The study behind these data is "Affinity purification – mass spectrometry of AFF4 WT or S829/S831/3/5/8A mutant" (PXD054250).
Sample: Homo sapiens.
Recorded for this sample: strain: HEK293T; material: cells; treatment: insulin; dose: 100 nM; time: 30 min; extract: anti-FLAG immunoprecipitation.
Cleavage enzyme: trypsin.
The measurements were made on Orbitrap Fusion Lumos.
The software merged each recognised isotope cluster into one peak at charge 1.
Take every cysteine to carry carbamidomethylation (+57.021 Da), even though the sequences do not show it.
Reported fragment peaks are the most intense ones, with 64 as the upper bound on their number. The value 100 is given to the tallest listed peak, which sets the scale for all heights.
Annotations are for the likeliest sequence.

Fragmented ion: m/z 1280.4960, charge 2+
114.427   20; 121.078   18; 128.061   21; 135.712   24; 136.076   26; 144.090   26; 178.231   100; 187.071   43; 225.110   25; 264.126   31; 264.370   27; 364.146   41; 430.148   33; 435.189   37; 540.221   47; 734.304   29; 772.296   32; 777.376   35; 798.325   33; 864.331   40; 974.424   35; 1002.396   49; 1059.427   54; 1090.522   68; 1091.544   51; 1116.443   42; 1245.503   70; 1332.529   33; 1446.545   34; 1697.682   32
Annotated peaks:
ion	m/z
y5	364.15
y6	435.19
y11	864.33
b7	540.22
b11	798.33
b13	1002.40
b14	1059.43
b15	1116.44
b16	1245.50
b17	1332.53
b19	1446.55
internal GE	187.07
imm Y	136.08
Best candidate: GGSGGSHGGGSGFGGESGGSYGGGEEASGSGG (prob. 0.90)
Modified residues: none
Monoisotopic mass: 2558.9767 Da
Precursor mass error: +0.3 ppm
Explained intensity: 48%
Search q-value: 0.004
From protein: Keratin, type I cytoskeletal 9 (KRT9, P35527)
Observed mass: 2558.977 Da
Cleavage: one end was not made by the enzyme